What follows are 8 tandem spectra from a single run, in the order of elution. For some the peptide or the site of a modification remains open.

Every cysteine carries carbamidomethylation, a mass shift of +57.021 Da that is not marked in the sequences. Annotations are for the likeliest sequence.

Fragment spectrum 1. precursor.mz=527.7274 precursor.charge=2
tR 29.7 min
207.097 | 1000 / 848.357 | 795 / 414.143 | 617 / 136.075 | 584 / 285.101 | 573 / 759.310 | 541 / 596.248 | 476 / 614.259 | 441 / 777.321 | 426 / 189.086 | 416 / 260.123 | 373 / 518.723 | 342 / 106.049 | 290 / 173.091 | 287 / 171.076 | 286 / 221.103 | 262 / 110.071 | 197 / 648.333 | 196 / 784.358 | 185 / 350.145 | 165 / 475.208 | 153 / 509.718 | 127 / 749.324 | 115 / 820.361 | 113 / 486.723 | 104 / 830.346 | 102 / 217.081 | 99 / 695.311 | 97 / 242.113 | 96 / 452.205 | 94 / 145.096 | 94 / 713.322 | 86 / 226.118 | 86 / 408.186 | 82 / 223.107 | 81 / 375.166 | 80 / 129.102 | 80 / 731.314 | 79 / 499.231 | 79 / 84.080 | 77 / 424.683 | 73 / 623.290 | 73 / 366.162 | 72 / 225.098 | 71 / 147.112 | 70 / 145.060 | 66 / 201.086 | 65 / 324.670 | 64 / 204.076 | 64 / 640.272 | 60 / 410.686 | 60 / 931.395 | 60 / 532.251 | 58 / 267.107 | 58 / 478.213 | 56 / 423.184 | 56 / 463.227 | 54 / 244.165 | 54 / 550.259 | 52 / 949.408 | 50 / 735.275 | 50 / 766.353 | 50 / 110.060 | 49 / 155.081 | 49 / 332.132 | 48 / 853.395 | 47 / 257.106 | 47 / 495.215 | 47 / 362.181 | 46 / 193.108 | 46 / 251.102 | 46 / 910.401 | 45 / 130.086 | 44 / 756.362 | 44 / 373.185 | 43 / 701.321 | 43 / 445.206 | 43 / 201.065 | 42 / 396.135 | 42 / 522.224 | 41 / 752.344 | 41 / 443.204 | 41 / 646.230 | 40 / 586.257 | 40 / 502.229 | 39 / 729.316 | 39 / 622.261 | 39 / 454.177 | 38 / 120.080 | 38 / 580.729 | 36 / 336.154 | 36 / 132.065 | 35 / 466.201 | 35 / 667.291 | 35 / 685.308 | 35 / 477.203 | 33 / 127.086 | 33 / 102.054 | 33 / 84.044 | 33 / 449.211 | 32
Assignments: 106.049 [y1], 207.097 [y2], 285.101 [b2], 414.143 [b3], 614.259 [b5], 777.321 [b6], 848.357 [b7], 424.683 [b7(2+)], 949.408 [b8], 475.208 [b8(2+)], 189.086 [y2-H2O], 260.123 [y3-H2O], 423.184 [y4-H2O], 752.344 [y7-H2O], 445.206 [y8-H2O(2+)], 221.103 [b2-CH4SO], 350.145 [b3-CH4SO], 396.135 [b3-H2O], 463.227 [b4-CH4SO], 550.259 [b5-CH4SO], 596.248 [b5-H2O], 713.322 [b6-CH4SO], 759.310 [b6-H2O], 784.358 [b7-CH4SO], 830.346 [b7-H2O], 931.395 [b8-H2O], 466.201 [b8-H2O(2+)], 257.106 [a2], 749.324 [a6], 820.361 [a7], 518.723 [parent-H2O(2+)], 145.096 [int. AT-CO], 155.081 [int. AT-H2O], 173.091 [int. AT], 223.107 [int. SY-CO], 251.102 [int. SY], 267.107 [int. HE], 336.154 [int. YAT], 84.044 [imm(E-H2O)], 102.054 [imm(E)], 110.071 [imm(H)], 136.075 [imm(Y)]
What it could be:
1. M[+15.9949]HELSYATS (90%)
2. MH[+15.9949]ELSYATS (10%)
Positional isomers that this scan does not fully resolve.

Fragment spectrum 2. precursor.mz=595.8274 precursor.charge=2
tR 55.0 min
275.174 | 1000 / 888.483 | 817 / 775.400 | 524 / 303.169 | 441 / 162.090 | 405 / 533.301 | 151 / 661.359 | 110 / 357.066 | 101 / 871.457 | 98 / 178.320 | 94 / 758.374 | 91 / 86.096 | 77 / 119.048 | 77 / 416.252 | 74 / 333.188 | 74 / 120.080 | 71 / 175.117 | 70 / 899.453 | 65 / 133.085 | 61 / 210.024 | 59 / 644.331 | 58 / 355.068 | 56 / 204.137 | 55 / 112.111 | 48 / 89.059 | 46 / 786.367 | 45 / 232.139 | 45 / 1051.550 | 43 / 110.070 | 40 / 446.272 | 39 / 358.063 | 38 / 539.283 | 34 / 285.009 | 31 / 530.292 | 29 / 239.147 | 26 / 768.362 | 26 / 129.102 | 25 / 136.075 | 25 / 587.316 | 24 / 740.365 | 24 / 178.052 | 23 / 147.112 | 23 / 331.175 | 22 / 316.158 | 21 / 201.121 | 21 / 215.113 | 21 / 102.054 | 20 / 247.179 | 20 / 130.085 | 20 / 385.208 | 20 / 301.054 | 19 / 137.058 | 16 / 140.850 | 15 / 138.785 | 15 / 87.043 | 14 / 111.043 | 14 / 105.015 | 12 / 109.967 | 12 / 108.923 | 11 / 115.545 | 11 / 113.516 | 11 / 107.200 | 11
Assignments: 175.117 [y1], 232.139 [y2], 333.188 [y3], 446.272 [y4], 533.301 [y5], 661.359 [y6], 775.400 [y7], 888.483 [y8], 1051.550 [y9], 303.169 [b2], 416.252 [b3], 530.292 [b4], 215.113 [y2-NH3], 316.158 [y3-NH3], 644.331 [y6-NH3], 758.374 [y7-NH3], 871.457 [y8-NH3], 112.111 [a1], 275.174 [a2], 587.316 [parent-NH3(2+)], 201.121 [int. SL], 86.096 [imm(L/I)], 136.075 [imm(Y)]
What it could be:
1. [+26.0157]-IYLNQSLTGR (85%)

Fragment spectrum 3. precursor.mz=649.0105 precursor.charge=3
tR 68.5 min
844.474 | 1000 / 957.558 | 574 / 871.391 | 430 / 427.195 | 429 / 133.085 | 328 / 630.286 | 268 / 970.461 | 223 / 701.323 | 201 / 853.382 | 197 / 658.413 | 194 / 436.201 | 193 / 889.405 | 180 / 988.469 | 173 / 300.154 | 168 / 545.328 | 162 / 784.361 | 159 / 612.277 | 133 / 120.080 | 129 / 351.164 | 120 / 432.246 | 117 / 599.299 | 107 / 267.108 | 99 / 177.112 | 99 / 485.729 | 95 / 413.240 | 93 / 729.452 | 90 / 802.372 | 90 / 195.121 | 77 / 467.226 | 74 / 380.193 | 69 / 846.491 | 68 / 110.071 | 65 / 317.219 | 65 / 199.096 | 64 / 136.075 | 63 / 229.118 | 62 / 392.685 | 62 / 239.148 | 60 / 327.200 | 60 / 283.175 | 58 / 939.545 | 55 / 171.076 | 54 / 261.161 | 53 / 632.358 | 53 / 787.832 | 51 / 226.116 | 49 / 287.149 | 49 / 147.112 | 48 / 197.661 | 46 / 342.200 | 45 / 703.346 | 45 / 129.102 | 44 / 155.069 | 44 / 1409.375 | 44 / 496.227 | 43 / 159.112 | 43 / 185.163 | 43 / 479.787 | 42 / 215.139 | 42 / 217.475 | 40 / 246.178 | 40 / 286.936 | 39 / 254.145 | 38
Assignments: 147.112 [y1], 246.178 [y2], 317.219 [y3], 159.112 [y3(2+)], 432.246 [y4], 545.328 [y5], 658.413 [y6], 729.452 [y7], 844.474 [y8], 957.558 [y9], 267.108 [b2], 380.193 [b3], 467.226 [b4], 630.286 [b5], 701.323 [b6], 351.164 [b6(2+)], 802.372 [b7], 889.405 [b8], 988.469 [b9], 129.102 [y1-H2O], 939.545 [y9-H2O], 612.277 [b5-H2O], 784.361 [b7-H2O], 392.685 [b7-H2O(2+)], 871.391 [b8-H2O], 436.201 [b8-H2O(2+)], 970.461 [b9-H2O], 485.729 [b9-H2O(2+)], 229.118 [int. LN[+0.9840]], 300.154 [int. LN[+0.9840]A], 342.200 [int. ILD], 413.240 [int. LN[+0.9840]AI], 110.071 [imm(H)], 136.075 [imm(Y)]
What it could be:
1. HELSYATSVLN[+0.9840]AILDAVK (90%)

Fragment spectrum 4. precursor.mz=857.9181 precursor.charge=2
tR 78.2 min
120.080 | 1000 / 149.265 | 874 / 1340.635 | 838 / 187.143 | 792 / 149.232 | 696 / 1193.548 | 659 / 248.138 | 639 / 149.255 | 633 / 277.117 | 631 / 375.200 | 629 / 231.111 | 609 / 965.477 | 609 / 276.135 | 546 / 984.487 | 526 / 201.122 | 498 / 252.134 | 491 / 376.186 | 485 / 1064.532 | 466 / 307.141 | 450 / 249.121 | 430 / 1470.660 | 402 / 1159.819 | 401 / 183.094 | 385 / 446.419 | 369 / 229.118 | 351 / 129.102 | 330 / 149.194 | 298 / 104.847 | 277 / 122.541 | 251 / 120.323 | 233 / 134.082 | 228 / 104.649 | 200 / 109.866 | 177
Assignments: 307.141 [y2], 965.477 [y8], 1064.532 [y9], 1193.548 [y10], 1340.635 [y11], 276.135 [b2], 375.200 [b3], 129.102 [y1-H2O], 248.138 [a2], 376.186 [int. VFE], 120.080 [imm(F)]
What it could be:
1. QFVFEVISEDTICK (90%)

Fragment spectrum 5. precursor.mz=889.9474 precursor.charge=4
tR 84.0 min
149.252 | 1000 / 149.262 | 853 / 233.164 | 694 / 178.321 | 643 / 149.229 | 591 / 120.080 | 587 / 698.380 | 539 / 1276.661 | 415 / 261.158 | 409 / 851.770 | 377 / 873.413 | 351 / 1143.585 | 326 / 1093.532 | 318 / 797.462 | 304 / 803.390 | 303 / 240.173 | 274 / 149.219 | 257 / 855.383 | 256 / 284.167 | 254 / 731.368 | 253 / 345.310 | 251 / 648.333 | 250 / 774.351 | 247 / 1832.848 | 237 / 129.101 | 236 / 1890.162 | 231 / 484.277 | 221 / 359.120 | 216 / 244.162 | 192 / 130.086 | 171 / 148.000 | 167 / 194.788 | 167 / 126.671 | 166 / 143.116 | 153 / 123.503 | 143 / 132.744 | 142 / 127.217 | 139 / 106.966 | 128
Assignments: 284.167 [y2], 484.277 [y4], 698.380 [y6], 797.462 [y7], 648.333 [y17(3+)], 1093.532 [y20(2+)], 1276.661 [y24(2+)], 261.158 [b2], 803.390 [b8], 129.101 [y1-H2O], 130.086 [y1-NH3], 233.164 [a2], 359.120 [int. N[+0.9840]GAD], 120.080 [imm(F)]
What it could be:
1. FIAN[+0.9840]GADIMAPGIVGADEDIKEGDIVFVVDVTHK (60%)

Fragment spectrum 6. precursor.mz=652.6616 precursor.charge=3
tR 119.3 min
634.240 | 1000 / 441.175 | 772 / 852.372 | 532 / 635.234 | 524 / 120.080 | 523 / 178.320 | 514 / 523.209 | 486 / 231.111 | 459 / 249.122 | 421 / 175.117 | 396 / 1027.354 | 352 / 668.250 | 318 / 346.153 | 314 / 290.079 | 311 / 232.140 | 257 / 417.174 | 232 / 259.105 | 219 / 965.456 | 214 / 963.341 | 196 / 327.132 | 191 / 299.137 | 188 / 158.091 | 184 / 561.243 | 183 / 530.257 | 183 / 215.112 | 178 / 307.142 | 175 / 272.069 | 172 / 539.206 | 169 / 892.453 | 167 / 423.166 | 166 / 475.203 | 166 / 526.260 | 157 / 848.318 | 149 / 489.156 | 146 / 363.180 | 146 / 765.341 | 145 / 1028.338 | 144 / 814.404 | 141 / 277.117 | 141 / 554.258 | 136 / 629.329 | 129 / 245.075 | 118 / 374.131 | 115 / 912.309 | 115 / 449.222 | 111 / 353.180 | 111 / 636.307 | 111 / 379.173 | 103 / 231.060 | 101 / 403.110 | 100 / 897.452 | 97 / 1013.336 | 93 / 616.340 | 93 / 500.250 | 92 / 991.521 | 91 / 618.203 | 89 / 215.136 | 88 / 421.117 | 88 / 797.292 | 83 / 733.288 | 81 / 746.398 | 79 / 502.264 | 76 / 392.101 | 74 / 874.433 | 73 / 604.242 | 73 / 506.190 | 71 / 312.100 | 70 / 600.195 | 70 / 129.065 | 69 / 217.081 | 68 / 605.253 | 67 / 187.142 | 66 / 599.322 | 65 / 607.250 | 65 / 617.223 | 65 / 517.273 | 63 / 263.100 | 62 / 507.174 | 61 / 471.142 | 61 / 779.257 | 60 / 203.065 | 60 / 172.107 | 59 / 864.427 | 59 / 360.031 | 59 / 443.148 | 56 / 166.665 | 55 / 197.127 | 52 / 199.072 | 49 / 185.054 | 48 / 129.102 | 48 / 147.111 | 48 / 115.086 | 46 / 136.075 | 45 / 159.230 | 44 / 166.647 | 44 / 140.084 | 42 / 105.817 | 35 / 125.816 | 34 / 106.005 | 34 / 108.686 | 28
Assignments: 147.111 [y1], 307.142 [y2], 765.341 [y6], 852.372 [y7], 965.456 [y8], 517.273 [b4], 616.340 [b5], 892.453 [b7], 991.521 [b8], 129.102 [y1-H2O], 353.180 [b3-NH3], 500.250 [b4-NH3], 599.322 [b5-NH3], 874.433 [b7-H2O], 120.080 [imm(F)]
What it could be:
1. QLQFVFEVISEDTICK (98%)

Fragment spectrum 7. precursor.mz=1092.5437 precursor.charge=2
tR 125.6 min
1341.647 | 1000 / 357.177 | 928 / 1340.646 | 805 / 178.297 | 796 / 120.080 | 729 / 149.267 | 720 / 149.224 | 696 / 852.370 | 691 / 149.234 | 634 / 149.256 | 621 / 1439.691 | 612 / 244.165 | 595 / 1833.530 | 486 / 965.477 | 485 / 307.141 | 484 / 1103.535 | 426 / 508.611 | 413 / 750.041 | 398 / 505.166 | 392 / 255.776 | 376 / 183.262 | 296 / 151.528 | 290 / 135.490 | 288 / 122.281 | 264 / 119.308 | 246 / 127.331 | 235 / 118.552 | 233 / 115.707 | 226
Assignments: 307.141 [y2], 852.370 [y7], 965.477 [y8], 1340.646 [y11], 1439.691 [y12], 357.177 [b3], 1103.535 [b9-NH3], 120.080 [imm(F)], 1341.647 [y11 M+1]
What it could be:
1. LDQLQFVFEVISEDTICK (90%)

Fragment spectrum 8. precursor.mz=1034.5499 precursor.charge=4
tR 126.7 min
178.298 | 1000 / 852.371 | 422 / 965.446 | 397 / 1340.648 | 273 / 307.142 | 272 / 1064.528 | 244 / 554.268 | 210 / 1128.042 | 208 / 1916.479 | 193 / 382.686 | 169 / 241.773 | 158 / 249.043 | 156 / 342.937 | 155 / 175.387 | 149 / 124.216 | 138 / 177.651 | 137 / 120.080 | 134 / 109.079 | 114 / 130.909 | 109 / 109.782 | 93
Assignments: 307.142 [y2], 852.371 [y7], 965.446 [y8], 1064.528 [y9], 1340.648 [y11], 120.080 [imm(F)]
What it could be:
1. VIKVNDINLEIGDLTLISLDQLQFVFEVISEDTICK at M+1 (60%)

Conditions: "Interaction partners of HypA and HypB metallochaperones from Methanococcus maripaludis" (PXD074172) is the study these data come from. This one is from Methanococcus maripaludis. Protease for the digest: trypsin. MS instrument: Orbitrap Fusion Lumos.